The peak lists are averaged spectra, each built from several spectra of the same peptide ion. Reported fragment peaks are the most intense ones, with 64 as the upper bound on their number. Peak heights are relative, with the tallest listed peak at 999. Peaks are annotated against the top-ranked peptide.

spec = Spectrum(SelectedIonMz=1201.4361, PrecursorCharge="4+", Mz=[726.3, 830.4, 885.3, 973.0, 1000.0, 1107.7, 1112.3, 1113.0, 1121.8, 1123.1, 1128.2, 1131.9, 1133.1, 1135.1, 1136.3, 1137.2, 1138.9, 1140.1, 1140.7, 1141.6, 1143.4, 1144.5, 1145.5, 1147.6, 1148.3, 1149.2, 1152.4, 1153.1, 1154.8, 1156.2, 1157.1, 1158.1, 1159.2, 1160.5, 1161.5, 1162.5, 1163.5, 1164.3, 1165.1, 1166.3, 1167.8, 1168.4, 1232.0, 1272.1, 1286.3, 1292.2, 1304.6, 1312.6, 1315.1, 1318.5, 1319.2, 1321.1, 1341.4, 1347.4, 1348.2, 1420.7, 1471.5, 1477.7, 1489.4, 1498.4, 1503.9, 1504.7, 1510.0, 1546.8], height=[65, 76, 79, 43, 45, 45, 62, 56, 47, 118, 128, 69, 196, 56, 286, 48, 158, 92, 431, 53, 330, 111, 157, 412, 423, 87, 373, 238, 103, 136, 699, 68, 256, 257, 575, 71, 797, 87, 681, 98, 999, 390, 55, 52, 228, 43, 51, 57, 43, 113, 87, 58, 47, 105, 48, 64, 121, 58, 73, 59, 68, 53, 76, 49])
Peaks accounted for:
ion	m/z
y17^2+	1152.4
y9	1286.3
b21-NH3^2+ or b21-H2O^2+	1471.5
b8	1164.3
b6-H2O	885.3
y18^2+	1232.0
What it could be:
* YC(+57.02)MDK(+42.01)YC(+57.02)TNK(+42.01)YC(+57.02)MDYC(+57.02)C(+57.02)MNNVC(+57.02)M(+15.99)HNNC(+57.02)MLHNY(+79.97)VR (confidence 15%)
* YC(+57.02)MDK(+42.01)YC(+57.02)TNK(+42.01)YC(+57.02)MDYC(+57.02)C(+57.02)MNNVC(+57.02)MHNNC(+57.02)M(+15.99)LHNY(+79.97)VR (confidence 10%)
* YC(+57.02)MDK(+42.01)YC(+57.02)TNK(+42.01)YC(+57.02)MDYC(+57.02)C(+57.02)M(+15.99)NNVC(+57.02)MHNNC(+57.02)MLHNY(+79.97)VR (confidence 5%)
The fragments leave the site open.

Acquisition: The sample comes from Plasmodium falciparum. Fragmented by CID. Fragment tolerance: 0.5 m/z.